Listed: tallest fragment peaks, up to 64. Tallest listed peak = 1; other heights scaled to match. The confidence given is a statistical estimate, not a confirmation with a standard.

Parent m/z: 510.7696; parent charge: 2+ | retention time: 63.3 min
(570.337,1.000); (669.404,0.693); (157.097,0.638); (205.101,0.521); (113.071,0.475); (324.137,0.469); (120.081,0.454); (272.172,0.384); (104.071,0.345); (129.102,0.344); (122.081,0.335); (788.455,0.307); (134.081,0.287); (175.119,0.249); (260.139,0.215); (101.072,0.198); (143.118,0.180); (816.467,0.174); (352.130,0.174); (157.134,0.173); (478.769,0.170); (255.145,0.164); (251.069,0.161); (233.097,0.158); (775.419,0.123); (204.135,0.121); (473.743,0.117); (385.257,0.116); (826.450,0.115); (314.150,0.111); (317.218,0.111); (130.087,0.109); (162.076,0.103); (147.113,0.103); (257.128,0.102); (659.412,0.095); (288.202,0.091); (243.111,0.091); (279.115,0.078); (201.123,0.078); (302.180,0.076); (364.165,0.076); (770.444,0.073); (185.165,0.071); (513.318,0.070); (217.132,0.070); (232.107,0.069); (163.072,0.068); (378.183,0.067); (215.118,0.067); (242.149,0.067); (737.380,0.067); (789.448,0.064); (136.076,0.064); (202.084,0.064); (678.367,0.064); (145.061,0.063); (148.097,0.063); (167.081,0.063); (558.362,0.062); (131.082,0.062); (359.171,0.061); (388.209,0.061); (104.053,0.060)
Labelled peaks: immonium Q (101.072), immonium M (104.053), y1-H2O (129.102), y1-NH3 (130.087), y1 (147.113), y2 (204.135), a2 (205.101), b2 (233.097), y3 (317.218), y5 (558.362), y6 (659.412), y7-H2O (770.444), y7 (788.455)
Top hit: TMETLQLGK
Posterior probability: 0.90
Modifications: none
Elemental formula: C43H77N11O15S
Monoisotopic mass: 1019.5321 Da
Explained intensity: 20%
Protein: Selenocysteine insertion sequence-binding protein 2-like (SECISBP2L, Q93073)

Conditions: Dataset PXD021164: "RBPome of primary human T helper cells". Sample origin: Homo sapiens. Sample conditions: material: CD4+ T helper cells (TH0 culture); treatment: UV crosslinking; extract: oligo-dT RNA interactome capture eluate, RNase treated. Digestion was done with trypsin. MS instrument: Q Exactive HF | fragmentation: HCD.